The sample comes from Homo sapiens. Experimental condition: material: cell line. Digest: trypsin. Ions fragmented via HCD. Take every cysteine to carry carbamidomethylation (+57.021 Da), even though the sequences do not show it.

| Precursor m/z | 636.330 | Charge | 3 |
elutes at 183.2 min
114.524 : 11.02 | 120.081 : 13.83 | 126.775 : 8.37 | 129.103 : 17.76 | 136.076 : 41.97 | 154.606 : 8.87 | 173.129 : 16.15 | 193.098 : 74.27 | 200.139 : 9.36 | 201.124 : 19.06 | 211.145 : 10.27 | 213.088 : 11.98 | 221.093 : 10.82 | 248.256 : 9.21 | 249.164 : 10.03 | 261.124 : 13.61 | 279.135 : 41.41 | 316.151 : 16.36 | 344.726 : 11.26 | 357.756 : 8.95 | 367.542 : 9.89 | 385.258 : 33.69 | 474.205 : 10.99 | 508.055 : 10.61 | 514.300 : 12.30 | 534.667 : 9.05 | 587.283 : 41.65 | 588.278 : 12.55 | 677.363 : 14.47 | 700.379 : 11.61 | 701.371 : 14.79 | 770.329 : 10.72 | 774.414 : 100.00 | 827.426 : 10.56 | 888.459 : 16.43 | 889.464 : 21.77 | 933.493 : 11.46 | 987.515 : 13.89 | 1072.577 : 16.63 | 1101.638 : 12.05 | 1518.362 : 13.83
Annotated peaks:
385.258	y3
514.300	y4
677.363	y5
774.414	y6
888.459	y7
221.093	b2
193.098	a2
211.145	int PI
213.088	int PD
261.124	int YP
587.283	int PDFNL
120.081	F immonium
136.076	Y immonium
Top candidate: GYPDFNLIVNPYEPIR, 0.90
Modified residues: none | Formula: C90H131N21O25 | Protein match: 2'-5'-oligoadenylate synthase-like protein (OASL, Q15646)